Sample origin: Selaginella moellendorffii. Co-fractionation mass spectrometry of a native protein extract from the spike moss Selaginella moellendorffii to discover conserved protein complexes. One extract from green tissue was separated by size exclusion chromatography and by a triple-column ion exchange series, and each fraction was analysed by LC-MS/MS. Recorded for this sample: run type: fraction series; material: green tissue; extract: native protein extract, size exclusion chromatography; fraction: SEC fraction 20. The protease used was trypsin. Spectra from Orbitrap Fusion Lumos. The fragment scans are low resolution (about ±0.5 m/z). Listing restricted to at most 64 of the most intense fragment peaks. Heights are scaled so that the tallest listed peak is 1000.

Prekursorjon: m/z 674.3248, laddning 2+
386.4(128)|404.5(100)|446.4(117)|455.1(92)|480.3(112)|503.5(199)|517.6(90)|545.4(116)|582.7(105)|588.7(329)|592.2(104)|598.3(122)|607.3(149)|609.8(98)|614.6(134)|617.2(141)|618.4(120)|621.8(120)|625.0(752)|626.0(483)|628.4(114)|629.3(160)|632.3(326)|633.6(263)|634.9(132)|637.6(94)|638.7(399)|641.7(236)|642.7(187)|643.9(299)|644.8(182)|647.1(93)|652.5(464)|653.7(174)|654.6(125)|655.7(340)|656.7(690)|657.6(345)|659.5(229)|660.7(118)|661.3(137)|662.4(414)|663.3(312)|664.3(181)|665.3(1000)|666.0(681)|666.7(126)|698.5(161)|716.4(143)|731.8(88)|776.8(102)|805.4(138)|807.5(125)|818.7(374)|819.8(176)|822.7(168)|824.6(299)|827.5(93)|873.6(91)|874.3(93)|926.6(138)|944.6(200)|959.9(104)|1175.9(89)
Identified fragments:
  404.5 y3 +EQK
  503.5 y4 +V
  632.3 y5 +E
  818.7 y7 +SV
  1175.9 y12
  588.7 y12^2
  617.2 b8
  716.4 b9 +V
  944.6 b11 +EV
  386.4 y3-H2O
  698.5 b9-H2O
  827.5 b10-H2O
  926.6 b11-H2O
  665.3 parent-H2O^2
  819.8 y7 iso1
First choice: ATGGGGESVEVEQK 0.99
Mods: none
Chemical formula: C54H90N16O24
Precursor mass error: +2.7 ppm
Explained intensity: 26%
Backbone bonds with an ion: 6 of 13
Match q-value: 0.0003